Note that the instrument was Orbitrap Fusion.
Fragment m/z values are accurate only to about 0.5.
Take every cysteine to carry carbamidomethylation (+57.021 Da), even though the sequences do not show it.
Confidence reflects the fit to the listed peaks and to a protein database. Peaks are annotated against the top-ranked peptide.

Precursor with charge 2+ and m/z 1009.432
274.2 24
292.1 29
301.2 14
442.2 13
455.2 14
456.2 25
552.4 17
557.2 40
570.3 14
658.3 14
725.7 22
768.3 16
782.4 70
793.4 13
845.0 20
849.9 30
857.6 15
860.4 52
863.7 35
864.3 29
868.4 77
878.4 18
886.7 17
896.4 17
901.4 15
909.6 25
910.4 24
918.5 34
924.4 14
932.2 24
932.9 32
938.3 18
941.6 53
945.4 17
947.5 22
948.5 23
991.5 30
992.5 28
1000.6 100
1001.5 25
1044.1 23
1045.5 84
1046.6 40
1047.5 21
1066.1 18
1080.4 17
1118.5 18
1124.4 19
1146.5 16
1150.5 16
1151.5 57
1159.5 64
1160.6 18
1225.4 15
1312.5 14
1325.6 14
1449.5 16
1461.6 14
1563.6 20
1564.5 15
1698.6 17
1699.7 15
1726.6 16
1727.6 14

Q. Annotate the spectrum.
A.
292.1	y2 +HK(+8)
455.2	y3 +Y
793.4	y6 +SHN
1080.4	y9 +GET
1461.6	y12 +SFF
442.2	b3 +CR(+10)D
557.2	b4 +D
938.3	b7 +SFF
1124.4	b9 +GE
1225.4	b10 +T
1312.5	b11 +S
1449.5	b12 +H
1563.6	b13 +N
782.4	b13++
1726.6	b14 +Y
274.2	y2-H2O
552.4	y4-NH3
910.4	a7
1000.6	precursor-H2O++
1564.5	b13 iso1
1727.6	b14 iso1

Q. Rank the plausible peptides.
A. CR(+10)DDSFFGETSHNYHK(+8)
Certainty: 0.99

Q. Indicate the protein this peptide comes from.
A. Matrin-3 (MATR3, P43243), residues 230 to 245.